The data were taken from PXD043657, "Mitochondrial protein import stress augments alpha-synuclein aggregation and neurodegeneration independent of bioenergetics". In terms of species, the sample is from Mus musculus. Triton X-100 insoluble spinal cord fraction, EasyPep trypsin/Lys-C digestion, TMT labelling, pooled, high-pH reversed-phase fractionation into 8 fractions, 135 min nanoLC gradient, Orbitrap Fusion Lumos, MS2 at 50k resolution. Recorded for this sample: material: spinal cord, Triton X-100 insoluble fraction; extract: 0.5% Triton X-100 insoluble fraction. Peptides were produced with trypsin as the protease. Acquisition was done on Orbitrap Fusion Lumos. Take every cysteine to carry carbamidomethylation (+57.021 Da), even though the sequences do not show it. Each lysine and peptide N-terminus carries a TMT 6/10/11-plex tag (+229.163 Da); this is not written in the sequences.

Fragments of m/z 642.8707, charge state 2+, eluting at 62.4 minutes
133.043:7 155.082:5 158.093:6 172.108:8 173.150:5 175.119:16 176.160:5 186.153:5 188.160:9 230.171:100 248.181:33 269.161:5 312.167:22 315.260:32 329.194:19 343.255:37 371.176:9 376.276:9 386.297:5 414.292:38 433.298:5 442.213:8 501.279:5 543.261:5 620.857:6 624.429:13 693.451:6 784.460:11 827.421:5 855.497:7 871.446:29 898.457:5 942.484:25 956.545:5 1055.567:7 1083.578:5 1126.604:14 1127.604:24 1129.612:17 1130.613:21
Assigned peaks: 133.043 [C(cam) immonium], 155.082 [int PG], 158.093 [y1-NH3], 175.119 [y1], 230.171 [cleaved tag], 312.167 [y3-NH3], 315.260 [a1], 329.194 [y3], 343.255 [b1], 371.176 [int PLC], 386.297 [a2], 414.292 [b2], 442.213 [int APLC], 501.279 [y5], 543.261 [int PLCAT], 624.429 [b4], 784.460 [b5], 855.497 [b6], 871.446 [y8], 942.484 [y9], 956.545 [b7]
Candidate: IAPLCATPGR
ID confidence: 0.99
Also possible: none
PTMs: only the fixed ones | Chemical formula: C53[13C]4H98N15[15N]O15S | Matched intensity: 68% | Bonds covered: 7 of 9 | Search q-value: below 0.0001 | Species: Mus musculus | Measured neutral mass: 1283.727 Da | Order not fixed by the main ion series: P3-L4, P8-G9